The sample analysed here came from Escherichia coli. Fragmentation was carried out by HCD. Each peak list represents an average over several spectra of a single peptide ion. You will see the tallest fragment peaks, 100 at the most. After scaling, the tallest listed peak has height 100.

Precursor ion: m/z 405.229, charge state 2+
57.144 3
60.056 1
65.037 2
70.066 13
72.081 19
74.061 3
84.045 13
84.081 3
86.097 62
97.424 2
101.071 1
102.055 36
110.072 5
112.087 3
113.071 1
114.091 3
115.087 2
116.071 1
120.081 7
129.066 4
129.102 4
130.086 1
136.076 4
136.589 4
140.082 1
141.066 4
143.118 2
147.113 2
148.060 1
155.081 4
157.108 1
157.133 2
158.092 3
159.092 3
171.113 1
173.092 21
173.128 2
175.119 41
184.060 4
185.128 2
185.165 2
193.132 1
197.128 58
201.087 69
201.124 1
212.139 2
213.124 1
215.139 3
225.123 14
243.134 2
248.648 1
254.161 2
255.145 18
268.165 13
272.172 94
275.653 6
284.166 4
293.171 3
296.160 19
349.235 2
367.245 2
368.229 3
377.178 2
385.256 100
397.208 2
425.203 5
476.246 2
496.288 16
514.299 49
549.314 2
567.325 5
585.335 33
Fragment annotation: 175.119 -> y1 +R, 272.172 -> y2 +P, 385.256 -> y3 +L, 514.299 -> y4 +E, 585.335 -> y5 +A, 293.171 -> y5++, 225.123 -> b2 +Q(-17.03)L, 296.160 -> b3 +A, 425.203 -> b4 +E, 157.108 -> y1-H2O, 158.092 -> y1-NH3, 254.161 -> y2-H2O, 255.145 -> y2-NH3, 367.245 -> y3-H2O, 368.229 -> y3-NH3, 496.288 -> y4-H2O, 248.648 -> y4-H2O++, 567.325 -> y5-H2O, 284.166 -> y5-H2O++, 84.045 -> a1, 197.128 -> a2, 268.165 -> a3, 397.208 -> a4, 157.133 -> int(LA-CO), 173.092 -> int(AE-CO), 185.128 -> int(LA), 201.087 -> int(AE), 215.139 -> int(EL-CO), 243.134 -> int(EL), 70.066 -> Imm-P, 86.097 -> Imm-L/I, 102.055 -> Imm-E, 112.087 -> Imm-R-NH3
Sequences that fit:
1. Q(-17.03)LAELPR (0.99)
PTMs: cyclisation to pyroglutamate on Q1 | Calculated mass: 808.4443 Da | Matched intensity: 86% | Bonds covered: 5 of 6 | Order taken from the database: Q1-L2